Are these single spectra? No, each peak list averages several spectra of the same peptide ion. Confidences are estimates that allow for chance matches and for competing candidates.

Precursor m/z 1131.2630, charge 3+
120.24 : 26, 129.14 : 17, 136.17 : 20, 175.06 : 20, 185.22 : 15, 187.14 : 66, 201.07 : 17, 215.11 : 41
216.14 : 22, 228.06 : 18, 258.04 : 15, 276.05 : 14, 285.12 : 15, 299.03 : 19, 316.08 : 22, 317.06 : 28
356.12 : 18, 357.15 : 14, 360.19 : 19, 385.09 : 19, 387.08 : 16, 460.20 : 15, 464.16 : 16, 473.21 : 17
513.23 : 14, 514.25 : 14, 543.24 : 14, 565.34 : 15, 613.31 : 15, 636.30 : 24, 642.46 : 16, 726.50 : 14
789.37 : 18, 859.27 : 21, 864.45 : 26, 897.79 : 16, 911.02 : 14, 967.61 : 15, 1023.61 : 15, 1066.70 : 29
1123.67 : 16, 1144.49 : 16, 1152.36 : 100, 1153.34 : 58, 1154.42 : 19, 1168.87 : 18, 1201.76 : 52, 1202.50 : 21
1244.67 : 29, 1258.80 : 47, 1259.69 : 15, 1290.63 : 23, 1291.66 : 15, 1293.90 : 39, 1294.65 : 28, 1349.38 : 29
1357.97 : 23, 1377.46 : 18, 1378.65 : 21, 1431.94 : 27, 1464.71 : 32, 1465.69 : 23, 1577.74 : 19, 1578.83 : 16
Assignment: TITSQFQALVGISLLEILSSHSSDEVYLGQR (high)
Elemental formula: C150H243N39O50
Calculated monoisotopic mass: 3390.7671 Da
Peak assignments:
imm(Y) 136.17
y1 175.06
a2 187.14
b2 215.11
y2-H2O 285.12
b3 316.08
y3 360.19
b4-H2O 385.09
y4 473.21
b5-H2O 513.23
b5-NH3 514.25
y5 636.30
b7-NH3 or y14²⁺ 789.37
y7 864.45
y18²⁺ 1023.61
y20²⁺ 1123.67
y21²⁺ 1152.36
y22²⁺ 1201.76
y11 1290.63
y11 iso1 1291.66
y24²⁺ 1293.90
y25²⁺ 1357.97
b26²⁺ 1378.65
y13 1464.71
y13 iso1 1465.69
y14 1577.74
y14 iso1 1578.83

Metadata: The sample under study is from Zea mays. Method used for fragmentation: HCD. The fragment scans are low resolution (about ±0.5 m/z).